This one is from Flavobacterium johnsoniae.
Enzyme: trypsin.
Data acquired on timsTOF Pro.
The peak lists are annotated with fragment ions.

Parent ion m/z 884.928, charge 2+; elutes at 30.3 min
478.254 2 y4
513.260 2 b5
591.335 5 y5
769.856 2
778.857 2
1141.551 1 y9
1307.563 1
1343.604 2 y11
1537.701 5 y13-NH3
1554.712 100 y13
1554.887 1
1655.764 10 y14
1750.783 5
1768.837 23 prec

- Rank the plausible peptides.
  1. ITPNSDNC(cam)YILTETK - 99%